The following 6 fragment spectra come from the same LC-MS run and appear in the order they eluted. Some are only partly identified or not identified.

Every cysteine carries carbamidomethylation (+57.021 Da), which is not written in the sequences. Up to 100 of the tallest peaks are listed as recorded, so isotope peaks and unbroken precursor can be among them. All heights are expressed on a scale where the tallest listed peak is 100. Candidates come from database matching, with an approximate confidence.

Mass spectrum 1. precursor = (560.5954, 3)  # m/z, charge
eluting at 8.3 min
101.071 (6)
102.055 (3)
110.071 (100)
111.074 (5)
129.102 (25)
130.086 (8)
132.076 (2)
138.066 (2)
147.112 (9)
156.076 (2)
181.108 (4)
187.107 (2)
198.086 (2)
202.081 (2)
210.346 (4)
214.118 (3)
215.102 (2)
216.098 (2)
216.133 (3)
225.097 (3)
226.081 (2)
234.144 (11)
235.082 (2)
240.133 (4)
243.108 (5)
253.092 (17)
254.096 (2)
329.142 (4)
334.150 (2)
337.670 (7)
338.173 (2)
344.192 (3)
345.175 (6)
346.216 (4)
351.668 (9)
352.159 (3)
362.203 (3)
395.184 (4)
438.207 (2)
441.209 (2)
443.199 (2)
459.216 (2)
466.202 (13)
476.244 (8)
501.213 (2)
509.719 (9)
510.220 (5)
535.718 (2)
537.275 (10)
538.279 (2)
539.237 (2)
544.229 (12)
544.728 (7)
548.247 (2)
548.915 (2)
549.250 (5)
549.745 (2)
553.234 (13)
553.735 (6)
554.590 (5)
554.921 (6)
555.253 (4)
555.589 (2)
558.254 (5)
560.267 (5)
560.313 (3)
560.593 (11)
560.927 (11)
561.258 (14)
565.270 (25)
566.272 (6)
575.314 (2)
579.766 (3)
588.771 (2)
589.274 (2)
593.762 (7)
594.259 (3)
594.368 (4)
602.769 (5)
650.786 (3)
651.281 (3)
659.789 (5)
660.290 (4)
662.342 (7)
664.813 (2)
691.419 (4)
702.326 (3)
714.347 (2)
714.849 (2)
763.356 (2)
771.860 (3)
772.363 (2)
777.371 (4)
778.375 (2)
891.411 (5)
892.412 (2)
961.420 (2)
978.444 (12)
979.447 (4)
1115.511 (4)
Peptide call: HDVNVHSNDSVNQSK [0.75]
Ions assigned: 147.112 is y1, 234.144 is y2, 362.203 is y3, 476.244 is y4, 575.314 is y5, 662.342 is y6, 777.371 is y7, 891.411 is y8, 978.444 is y9, 1115.511 is y10, 558.254 is y10^2, 664.813 is y12^2, 714.347 is y13^2, 771.860 is y14^2, 253.092 is b2, 352.159 is b3, 466.202 is b4, 565.270 is b5, 702.326 is b6, 351.668 is b6^2, 395.184 is b7^2, 509.719 is b9^2, 553.234 is b10^2, 602.769 is b11^2, 659.789 is b12^2, 129.102 is y1-18, 130.086 is y1-17, 216.133 is y2-18, 344.192 is y3-18, 345.175 is y3-17, 459.216 is y4-17, 961.420 is y9-17, 549.250 is y10-18^2, 549.745 is y10-17^2, 235.082 is b2-18, 334.150 is b3-18, 548.247 is b5-17, 443.199 is b8-18^2, 544.229 is b10-18^2, 593.762 is b11-18^2, 650.786 is b12-18^2, 225.097 is a2, 438.207 is a4, 537.275 is a5, 554.590 is p-18^3, 554.921 is p-17^3, 560.593 is p^3, 187.107 is int SV, 198.086 is int QS-18, 202.081 is int SN, 214.118 is int VN, 215.102 is int DV, 216.098 is int QS, 243.108 is int NQ, 329.142 is int DVN, 101.071 is imm(Q), 110.071 is imm(H), 111.074 is imm(H) isotope, 254.096 is b2 isotope, 510.220 is b9^2 isotope, 538.279 is a5 isotope, 544.728 is b10-18^2 isotope, 553.735 is b10^2 isotope, 555.253 is p-17^3 isotope, 555.589 is p-17^3 2nd isotope, 560.927 is p^3 isotope, 561.258 is p^3 2nd isotope, 566.272 is b5 isotope, 594.259 is b11-18^2 isotope, 660.290 is b12^2 isotope, 714.849 is y13^2 isotope, 772.363 is y14^2 isotope, 778.375 is y7 isotope, 892.412 is y8 isotope, 979.447 is y9 isotope

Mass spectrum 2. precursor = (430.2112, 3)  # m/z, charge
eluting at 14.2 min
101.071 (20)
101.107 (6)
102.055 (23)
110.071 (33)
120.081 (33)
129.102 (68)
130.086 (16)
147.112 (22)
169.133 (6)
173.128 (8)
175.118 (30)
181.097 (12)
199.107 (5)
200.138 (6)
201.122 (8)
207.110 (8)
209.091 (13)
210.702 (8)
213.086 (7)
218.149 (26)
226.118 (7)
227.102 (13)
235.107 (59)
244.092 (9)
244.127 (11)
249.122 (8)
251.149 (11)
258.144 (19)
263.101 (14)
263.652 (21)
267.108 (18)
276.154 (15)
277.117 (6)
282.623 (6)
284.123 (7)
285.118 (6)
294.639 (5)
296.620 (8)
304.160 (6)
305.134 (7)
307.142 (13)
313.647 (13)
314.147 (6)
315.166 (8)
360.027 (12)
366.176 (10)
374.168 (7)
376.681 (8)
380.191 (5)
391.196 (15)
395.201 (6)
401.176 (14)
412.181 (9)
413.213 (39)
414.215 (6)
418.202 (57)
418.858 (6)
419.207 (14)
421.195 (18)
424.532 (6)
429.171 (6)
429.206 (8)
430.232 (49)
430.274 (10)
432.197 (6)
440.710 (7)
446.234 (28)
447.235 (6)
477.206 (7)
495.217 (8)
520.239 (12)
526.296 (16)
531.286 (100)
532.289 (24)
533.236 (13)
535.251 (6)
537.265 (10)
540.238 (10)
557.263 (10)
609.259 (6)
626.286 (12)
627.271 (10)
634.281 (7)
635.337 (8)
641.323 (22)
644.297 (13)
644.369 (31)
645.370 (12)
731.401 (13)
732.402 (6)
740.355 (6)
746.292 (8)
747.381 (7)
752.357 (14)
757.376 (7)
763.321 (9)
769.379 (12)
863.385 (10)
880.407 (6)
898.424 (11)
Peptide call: KDFEQDLHEK [0.99]
Matched intensity: 37% | Source protein: Major antigen-like (LOC116302483, A0A6P8IMP2) | Position in protein: 2439-2448
Ions assigned: 147.112 is y1, 276.154 is y2, 413.213 is y3, 207.110 is y3^2, 526.296 is y4, 263.652 is y4^2, 641.323 is y5, 769.379 is y6, 898.424 is y7, 244.127 is b2, 391.196 is b3, 520.239 is b4, 763.321 is b6, 129.102 is y1-18, 130.086 is y1-17, 258.144 is y2-18, 395.201 is y3-18, 752.357 is y6-17, 376.681 is y6-17^2, 880.407 is y7-18, 440.710 is y7-18^2, 226.118 is b2-18, 227.102 is b2-17, 374.168 is b3-17, 746.292 is b6-17, 101.107 is a1, 424.532 is p-17^3, 366.176 is int DLH, 380.191 is int LHE, 495.217 is int DLHE, 101.071 is imm(Q), 102.055 is imm(E), 110.071 is imm(H), 120.081 is imm(F), 414.215 is y3 isotope

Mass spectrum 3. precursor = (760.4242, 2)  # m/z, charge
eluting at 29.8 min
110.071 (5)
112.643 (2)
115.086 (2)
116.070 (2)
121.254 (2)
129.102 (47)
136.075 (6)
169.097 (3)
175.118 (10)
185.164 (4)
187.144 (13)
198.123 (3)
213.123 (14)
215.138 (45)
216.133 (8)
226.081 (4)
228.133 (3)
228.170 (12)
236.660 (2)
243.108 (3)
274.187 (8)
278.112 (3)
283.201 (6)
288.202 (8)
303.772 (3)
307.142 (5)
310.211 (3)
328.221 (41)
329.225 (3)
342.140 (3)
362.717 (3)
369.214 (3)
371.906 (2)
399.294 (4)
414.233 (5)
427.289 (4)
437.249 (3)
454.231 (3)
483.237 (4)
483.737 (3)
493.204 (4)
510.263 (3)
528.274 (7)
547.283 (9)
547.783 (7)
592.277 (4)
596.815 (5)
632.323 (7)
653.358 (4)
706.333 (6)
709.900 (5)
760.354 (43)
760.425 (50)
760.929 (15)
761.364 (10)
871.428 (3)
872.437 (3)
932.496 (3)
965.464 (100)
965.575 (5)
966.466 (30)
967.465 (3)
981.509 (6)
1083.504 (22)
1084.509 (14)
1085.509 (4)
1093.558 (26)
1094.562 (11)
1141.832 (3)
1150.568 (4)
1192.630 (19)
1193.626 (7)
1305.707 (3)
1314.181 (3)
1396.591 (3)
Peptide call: TLIVKPSNTYEVR [0.99]
Matched intensity: 59% | Source protein: Calreticulin (LOC116307343, A0A6P8J0L6) | Position in protein: 172-184
Ions assigned: 175.118 is y1, 274.187 is y2, 965.464 is y8, 483.237 is y8^2, 1093.558 is y9, 547.283 is y9^2, 1192.630 is y10, 596.815 is y10^2, 1305.707 is y11, 653.358 is y11^2, 709.900 is y12^2, 215.138 is b2, 328.221 is b3, 427.289 is b4, 310.211 is b3-18, 187.144 is a2, 399.294 is a4, 760.425 is p^2, 228.170 is int VK, 136.075 is imm(Y), 329.225 is b3 isotope, 483.737 is y8^2 isotope, 547.783 is y9^2 isotope, 760.929 is p^2 isotope, 966.466 is y8 isotope, 967.465 is y8 2nd isotope, 1094.562 is y9 isotope, 1193.626 is y10 isotope

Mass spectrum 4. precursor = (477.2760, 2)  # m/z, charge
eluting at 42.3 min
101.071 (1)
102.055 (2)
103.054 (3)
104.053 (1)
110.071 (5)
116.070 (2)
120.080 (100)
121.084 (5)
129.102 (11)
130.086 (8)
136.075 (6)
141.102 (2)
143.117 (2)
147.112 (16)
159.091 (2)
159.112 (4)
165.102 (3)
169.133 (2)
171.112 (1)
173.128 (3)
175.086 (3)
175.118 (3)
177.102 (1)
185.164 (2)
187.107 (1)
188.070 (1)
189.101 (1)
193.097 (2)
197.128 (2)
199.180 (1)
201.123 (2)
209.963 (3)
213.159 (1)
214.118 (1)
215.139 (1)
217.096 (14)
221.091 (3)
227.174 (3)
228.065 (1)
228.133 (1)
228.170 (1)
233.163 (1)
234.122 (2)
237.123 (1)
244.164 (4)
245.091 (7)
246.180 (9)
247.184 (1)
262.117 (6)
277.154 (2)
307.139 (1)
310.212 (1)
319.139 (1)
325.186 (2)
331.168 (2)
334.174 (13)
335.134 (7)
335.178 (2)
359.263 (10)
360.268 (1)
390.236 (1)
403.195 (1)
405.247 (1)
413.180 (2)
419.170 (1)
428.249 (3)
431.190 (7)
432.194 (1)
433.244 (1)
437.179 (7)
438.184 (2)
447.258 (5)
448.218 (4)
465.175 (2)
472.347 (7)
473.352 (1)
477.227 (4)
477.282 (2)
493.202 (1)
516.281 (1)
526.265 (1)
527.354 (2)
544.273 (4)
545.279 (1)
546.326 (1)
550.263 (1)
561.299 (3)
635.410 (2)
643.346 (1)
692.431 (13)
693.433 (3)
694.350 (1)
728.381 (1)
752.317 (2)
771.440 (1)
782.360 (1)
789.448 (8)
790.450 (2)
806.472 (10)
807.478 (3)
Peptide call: FNGYILVK [0.99]
Matched intensity: 68% | Source protein: Adseverin-like (LOC116296709, A0A6P8I6H3) | Position in protein: 518-525
Ions assigned: 147.112 is y1, 246.180 is y2, 359.263 is y3, 472.347 is y4, 635.410 is y5, 692.431 is y6, 806.472 is y7, 262.117 is b2, 319.139 is b3, 129.102 is y1-18, 130.086 is y1-17, 228.170 is y2-18, 789.448 is y7-17, 245.091 is b2-17, 465.175 is b4-17, 234.122 is a2, 185.164 is int LV-28, 193.097 is int GY-28, 199.180 is int IL-28, 213.159 is int LV, 221.091 is int GY, 227.174 is int IL, 277.154 is int YI, 334.174 is int GYI, 335.134 is int NGY, 390.236 is int YIL, 447.258 is int GYIL, 448.218 is int NGYI, 120.080 is imm(F), 136.075 is imm(Y), 121.084 is imm(F) isotope, 247.184 is y2 isotope, 335.178 is int GYI isotope, 360.268 is y3 isotope, 473.352 is y4 isotope, 693.433 is y6 isotope, 790.450 is y7-17 isotope, 807.478 is y7 isotope

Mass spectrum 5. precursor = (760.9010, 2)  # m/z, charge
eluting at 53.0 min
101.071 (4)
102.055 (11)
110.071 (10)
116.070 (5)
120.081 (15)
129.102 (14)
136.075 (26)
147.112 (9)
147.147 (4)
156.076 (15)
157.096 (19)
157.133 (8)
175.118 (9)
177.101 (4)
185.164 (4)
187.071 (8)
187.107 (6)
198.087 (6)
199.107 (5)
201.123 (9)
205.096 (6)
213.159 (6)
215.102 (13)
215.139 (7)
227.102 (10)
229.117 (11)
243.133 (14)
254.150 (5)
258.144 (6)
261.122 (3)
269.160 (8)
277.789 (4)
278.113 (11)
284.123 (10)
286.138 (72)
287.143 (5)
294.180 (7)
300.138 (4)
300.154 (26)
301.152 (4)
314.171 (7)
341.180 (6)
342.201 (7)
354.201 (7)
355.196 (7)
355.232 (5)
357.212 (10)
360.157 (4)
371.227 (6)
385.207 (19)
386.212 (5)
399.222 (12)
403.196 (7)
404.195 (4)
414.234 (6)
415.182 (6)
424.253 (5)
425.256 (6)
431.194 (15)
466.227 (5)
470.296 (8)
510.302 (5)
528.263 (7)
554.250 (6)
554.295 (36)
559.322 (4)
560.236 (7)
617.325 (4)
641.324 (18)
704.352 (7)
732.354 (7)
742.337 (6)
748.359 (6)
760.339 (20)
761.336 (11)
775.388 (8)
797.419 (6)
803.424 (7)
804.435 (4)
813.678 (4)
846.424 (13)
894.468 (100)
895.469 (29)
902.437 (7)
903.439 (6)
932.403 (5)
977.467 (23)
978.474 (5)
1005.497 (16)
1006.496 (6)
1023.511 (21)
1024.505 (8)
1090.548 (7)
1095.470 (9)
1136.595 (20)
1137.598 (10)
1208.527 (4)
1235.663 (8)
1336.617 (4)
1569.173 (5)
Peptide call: no peptide assigned

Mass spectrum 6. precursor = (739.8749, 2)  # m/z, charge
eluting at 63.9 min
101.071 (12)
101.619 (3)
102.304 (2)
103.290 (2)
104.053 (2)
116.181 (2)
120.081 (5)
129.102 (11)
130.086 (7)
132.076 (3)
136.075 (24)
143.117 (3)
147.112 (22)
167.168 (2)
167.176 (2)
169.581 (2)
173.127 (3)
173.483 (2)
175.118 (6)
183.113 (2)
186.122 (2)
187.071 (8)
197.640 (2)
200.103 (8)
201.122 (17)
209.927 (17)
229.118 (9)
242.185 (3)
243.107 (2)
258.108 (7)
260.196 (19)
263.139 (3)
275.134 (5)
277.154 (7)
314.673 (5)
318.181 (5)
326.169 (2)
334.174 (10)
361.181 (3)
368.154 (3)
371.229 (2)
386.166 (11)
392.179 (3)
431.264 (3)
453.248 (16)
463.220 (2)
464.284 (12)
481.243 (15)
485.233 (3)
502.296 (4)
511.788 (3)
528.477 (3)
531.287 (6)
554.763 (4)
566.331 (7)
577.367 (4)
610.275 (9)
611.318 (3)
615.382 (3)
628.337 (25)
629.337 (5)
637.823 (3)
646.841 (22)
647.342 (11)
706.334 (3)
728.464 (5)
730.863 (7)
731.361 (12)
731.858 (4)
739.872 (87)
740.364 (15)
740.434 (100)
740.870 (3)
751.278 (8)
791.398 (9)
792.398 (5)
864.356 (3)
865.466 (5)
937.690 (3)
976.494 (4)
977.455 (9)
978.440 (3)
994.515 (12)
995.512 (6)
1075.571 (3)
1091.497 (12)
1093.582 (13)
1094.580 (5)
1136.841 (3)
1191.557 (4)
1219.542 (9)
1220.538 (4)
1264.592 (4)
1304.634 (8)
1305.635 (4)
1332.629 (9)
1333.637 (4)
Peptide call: ADAQVEDLLNQLK, carrying a sodium ion in place of a proton (+21.982 Da) at an undetermined site [0.90]
Source protein: Major antigen-like (LOC116302485, A0A6P8ILG1) | Position in protein: 2695-2707
Ions assigned: 147.112 is y1, 260.196 is y2, 502.296 is y4, 615.382 is y5, 728.464 is y6, 865.466 is y7, 994.515 is y8, 1093.582 is y9, 611.318 is y10^2, 646.841 is y11^2, 187.071 is b2, 258.108 is b3, 386.166 is b4, 485.233 is b5, 751.278 is b7, 864.356 is b8, 977.455 is b9, 1091.497 is b10, 1219.542 is b11, 1332.629 is b12, 129.102 is y1-18, 130.086 is y1-17, 242.185 is y2-18, 371.229 is y3-17, 976.494 is y8-18, 1075.571 is y9-18, 368.154 is b4-18, 1191.557 is a11, 1304.634 is a12, 730.863 is p-18^2, 731.361 is p-17^2, 739.872 is p^2, 101.071 is imm(Q), 647.342 is y11^2 isotope, 731.858 is p-17^2 isotope, 995.512 is y8 isotope, 1094.580 is y9 isotope, 1220.538 is b11 isotope, 1305.635 is a12 isotope, 1333.637 is b12 isotope

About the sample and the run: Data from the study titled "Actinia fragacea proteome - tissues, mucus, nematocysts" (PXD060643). The sample analysed here came from Actinia fragacea. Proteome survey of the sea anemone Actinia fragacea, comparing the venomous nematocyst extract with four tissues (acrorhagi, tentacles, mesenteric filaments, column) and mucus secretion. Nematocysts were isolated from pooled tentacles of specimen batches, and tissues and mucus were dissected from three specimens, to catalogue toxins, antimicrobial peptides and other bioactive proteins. Enzyme used for proteolysis: trypsin. The instrument used was Q Exactive HF.